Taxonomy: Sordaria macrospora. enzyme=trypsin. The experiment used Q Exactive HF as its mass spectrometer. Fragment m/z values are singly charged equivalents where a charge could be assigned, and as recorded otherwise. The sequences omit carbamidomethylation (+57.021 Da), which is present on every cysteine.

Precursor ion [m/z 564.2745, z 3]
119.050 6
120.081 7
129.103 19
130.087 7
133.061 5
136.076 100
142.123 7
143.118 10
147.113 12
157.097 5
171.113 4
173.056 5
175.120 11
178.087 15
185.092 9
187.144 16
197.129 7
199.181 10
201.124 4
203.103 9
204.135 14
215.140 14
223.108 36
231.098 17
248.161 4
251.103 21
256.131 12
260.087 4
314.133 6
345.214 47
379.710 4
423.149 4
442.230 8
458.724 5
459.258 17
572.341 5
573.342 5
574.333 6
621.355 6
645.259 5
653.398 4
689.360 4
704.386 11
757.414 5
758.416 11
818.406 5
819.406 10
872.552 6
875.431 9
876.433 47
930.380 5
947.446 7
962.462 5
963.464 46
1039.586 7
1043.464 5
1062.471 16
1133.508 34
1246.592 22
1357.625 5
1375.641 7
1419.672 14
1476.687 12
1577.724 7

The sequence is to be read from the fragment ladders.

The neutral mass calculated from the precursor m/z 564.2745 and charge 3+ is 1689.802 Da.

y series | from C-terminus | start H2O + H+ (19.018):
y1 147.113: +128.095 = K
y2 204.135: +57.022 = G
y 574.333: +370.198 = residues left unassigned
y 689.360: +115.027 = D
y 818.406: +129.046 = E
y 947.446: +129.040 = E
y 1062.471: +115.025 = D
y 1133.508: +71.037 = A
y 1246.592: +113.084 = L/I
y 1375.641: +129.049 = E
y 1476.687: +101.046 = T
y 1577.724: +101.037 = T
What remains between the final y ion and the whole peptide (MH+)? 113.08 = L/I

Reading, N- to C-terminus: LTTELADEED[370.198 Da]GK (unresolved stretches are given as masses). L stands for leucine or isoleucine, which have the same mass.

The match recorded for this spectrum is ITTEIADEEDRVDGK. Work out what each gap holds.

The gap of 370.198 is RVD, calculated 370.196.
Calculated mass 1689.806 Da; observed 1689.802 Da.

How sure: very high, 99%
Annotated peaks: 129.103 -> y1-H2O, 130.087 -> y1-NH3, 147.113 -> y1, 187.144 -> a2, 197.129 -> b2-H2O, 204.135 -> y2, 215.140 -> b2, 574.333 -> y5, 689.360 -> y6, 818.406 -> y7, 947.446 -> y8, 1062.471 -> y9, 1133.508 -> y10, 1246.592 -> y11, 1357.625 -> y12-H2O, 1375.641 -> y12, 1476.687 -> y13, 1577.724 -> y14